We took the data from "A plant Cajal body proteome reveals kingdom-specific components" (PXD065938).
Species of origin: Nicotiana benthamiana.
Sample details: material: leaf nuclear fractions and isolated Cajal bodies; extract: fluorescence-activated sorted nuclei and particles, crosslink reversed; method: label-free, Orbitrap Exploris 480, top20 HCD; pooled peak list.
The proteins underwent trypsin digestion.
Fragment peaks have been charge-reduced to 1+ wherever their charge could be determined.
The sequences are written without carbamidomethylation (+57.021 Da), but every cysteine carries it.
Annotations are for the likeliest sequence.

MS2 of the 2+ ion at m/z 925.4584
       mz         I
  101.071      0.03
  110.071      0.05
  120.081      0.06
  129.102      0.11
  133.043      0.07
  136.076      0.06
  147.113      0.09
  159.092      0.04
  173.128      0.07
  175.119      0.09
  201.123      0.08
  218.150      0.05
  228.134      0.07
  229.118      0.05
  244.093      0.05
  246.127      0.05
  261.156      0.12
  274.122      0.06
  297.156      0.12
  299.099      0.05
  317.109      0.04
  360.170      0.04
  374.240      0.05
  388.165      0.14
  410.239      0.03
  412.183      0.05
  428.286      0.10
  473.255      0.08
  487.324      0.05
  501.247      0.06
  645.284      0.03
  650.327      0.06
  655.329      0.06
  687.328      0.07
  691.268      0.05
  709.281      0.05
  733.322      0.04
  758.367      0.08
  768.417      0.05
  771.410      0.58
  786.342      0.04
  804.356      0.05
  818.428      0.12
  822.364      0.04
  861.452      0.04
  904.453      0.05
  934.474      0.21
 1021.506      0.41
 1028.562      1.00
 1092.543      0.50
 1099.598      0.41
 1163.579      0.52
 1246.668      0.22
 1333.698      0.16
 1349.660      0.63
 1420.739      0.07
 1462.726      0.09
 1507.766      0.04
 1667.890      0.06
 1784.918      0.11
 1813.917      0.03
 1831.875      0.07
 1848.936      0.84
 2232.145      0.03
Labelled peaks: 147.113 (y1) | 261.156 (y2) | 374.240 (y3) | 487.324 (y4) | 818.428 (y7) | 1028.562 (y9) | 1099.598 (y10) | 1246.668 (y11) | 1333.698 (y12) | 1420.739 (y13) | 1507.766 (y14) | 229.118 (b2) | 822.364 (b9) | 129.102 (y1-H2O) | 412.183 (b5-H2O) | 733.322 (b8-H2O) | 804.356 (b9-H2O) | 201.123 (a2) | 317.109 (int(DGGS)) | 655.329 (int(PLSDEL)) | 120.081 (imm F)
Call: IDGGSSSFAPLSDELINK
Estimated confidence: 0.99
Next best: -
Chemical formula: C80H128N20O30; Error: -4.5 ppm; Backbone bonds with an ion: 12 of 17; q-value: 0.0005; Measured neutral mass: 1848.902 Da; Order not fixed by the main ion series: I1-D2, P10-L11, S12-E14